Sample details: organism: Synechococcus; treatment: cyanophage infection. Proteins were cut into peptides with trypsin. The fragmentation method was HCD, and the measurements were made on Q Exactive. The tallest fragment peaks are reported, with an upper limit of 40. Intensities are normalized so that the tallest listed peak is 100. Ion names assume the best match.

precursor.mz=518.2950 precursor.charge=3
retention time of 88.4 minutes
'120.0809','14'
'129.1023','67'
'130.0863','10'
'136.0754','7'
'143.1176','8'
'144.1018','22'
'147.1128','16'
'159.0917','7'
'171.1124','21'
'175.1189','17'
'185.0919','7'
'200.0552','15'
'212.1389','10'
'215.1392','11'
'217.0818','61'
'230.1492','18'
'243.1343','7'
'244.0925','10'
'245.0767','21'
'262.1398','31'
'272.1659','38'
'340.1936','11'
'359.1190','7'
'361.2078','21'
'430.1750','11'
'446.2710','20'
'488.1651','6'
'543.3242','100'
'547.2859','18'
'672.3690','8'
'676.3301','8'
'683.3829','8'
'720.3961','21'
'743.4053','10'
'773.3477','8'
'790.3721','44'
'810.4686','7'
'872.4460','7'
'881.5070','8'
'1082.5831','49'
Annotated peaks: y1 +R 175.1189, y4 +GTI 446.2710, y5 +P 543.3242, y5++ 272.1659, y6 +E 672.3690, y7 +A 743.4053, y8 +E 872.4460, y10 +PL 1082.5831, y14++ 720.3961, b2 +IG 171.1124, b8 810.4686, b9 +A 881.5070, a2 143.1176, int TK-H2O 212.1389, int TI 215.1392, int TK 230.1492, int LE 243.1343
ID: IGATKPLEAEPGTIR
Posterior probability: 99%
Modified residues: none
Theoretical neutral mass: 1551.8621 Da
Matched intensity: 46%
Bond coverage: 9 of 14
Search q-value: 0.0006
Peptide ends: one end was not made by the enzyme